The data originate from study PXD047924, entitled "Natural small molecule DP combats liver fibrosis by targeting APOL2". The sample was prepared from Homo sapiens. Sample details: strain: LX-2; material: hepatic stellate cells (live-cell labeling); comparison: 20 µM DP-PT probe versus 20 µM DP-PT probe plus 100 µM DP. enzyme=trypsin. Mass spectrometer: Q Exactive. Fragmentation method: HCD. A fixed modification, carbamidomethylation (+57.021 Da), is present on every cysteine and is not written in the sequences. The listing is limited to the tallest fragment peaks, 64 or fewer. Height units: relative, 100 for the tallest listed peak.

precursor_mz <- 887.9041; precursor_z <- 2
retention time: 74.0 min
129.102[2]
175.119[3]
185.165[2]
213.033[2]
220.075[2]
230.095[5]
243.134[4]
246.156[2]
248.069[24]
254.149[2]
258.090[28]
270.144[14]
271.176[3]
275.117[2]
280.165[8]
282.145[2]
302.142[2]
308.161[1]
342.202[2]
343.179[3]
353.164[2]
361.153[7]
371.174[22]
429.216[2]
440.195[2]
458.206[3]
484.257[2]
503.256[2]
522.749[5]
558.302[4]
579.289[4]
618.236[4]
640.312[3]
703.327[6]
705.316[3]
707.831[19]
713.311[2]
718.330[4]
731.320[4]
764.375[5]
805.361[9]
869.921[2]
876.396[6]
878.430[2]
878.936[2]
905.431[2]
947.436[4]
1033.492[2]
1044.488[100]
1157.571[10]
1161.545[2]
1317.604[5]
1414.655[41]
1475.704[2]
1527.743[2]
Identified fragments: 175.119 [y1 +R]; 246.156 [y2 +A]; 558.302 [y6]; 718.330 [y7 +C]; 805.361 [y8 +S]; 876.396 [y9 +A]; 947.436 [y10 +A]; 1044.488 [y11 +P]; 522.749 [y11^2+]; 1157.571 [y12 +L]; 579.289 [y12^2+]; 1317.604 [y13 +C]; 1414.655 [y14 +P]; 707.831 [y14^2+]; 1527.743 [y15 +L]; 764.375 [y15^2+]; 248.069 [b2 +SC]; 361.153 [b3 +L]; 458.206 [b4 +P]; 618.236 [b5 +C]; 731.320 [b6 +L]; 440.195 [b4-H2O]; 713.311 [b6-H2O]; 220.075 [a2]; 703.327 [a6]; 230.095 [int. PC-CO]; 258.090 [int. PC]; 371.174 [int. CLP]; 484.257 [int. LPCL]
Candidate sequences:
1) SCLPCLPAASCGPSAAR - 0.99
PTMs: only the fixed ones | Theoretical neutral mass: 1773.7960 Da | Mass error: -1.4 ppm | Intensity explained: 82% | Bonds covered: 12 of 16 | Protein: Keratin, type I cuticular Ha5 (KRT35, Q92764) | Residues: 422-438 | Measured neutral mass: 1773.794 Da | Order not fixed by the main ion series: S1-C2, G12-A15